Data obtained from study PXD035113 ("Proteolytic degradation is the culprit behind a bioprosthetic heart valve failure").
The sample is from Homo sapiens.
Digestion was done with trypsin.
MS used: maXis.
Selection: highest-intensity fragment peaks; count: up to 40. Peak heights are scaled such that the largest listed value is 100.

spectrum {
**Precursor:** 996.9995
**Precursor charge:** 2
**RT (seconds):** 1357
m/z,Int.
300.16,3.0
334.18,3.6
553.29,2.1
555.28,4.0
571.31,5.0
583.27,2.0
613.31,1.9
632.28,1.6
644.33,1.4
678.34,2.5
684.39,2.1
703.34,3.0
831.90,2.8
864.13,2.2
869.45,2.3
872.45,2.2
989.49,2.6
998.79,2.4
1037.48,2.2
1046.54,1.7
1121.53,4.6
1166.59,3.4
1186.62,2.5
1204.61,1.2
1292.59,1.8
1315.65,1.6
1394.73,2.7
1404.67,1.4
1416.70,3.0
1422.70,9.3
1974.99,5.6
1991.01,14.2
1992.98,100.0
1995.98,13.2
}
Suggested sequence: [Carbamidomethyl]-YLDKTEQWSTLPPETK
Chance of being right: 35%
Other contenders: none in contention
Measured neutral mass: 1991.984 Da
Peak annotations:
571.31  y5
684.39  y6
1186.62  y10
1315.65  y11
1416.70  y12
334.18  b2
678.34  b5
1121.53  b8
1422.70  b11
553.29  y5-18
1292.59  b10-17
1404.67  b11-18
703.34  b11-17^2